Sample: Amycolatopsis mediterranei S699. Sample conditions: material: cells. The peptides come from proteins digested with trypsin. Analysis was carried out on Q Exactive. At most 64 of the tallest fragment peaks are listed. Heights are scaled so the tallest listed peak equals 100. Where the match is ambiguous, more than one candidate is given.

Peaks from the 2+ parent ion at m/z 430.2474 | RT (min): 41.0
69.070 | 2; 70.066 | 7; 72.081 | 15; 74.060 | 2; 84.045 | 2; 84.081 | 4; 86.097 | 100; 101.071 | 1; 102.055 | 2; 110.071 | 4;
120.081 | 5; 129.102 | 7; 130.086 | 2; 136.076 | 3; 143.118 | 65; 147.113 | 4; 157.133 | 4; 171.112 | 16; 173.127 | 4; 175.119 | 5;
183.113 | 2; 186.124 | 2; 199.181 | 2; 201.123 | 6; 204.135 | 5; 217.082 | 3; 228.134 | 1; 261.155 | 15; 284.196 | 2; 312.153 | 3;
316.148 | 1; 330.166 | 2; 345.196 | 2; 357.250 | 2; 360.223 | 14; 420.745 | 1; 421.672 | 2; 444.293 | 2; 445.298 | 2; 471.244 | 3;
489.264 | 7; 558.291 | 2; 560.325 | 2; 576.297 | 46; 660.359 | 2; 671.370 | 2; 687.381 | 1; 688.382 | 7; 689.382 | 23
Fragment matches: 147.113: y1, 204.135: y2, 261.155: y3, 360.223: y4, 489.264: y5, 576.297: y6, 689.382: y7, 345.196: y7^2, 171.112: b2, 284.196: b3, 129.102: y1-18, 130.086: y1-17, 186.124: y2-18, 558.291: y6-18, 671.370: y7-18, 143.118: a2, 173.127: internal IS-28, 183.113: internal IS-18, 201.123: internal IS, 217.082: internal SE, 312.153: internal ISE-18, 316.148: internal SEV, 330.166: internal ISE, 72.081: Imm-V, 84.045: Imm-E-18, 84.081: Imm-K-17, 86.097: Imm-L/I, 102.055: Imm-E
Leading candidate: GLISEVGGK, probability 0.99
Precursor error: -1.0 ppm
Intensity explained: 86%
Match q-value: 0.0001
From protein: Carbon monoxide dehydrogenase subunit G (RAM_09505, A0A9R0U780)
Species: Amycolatopsis mediterranei
Observed mass: 858.480 Da
Order not shown by the fragments: G1-L2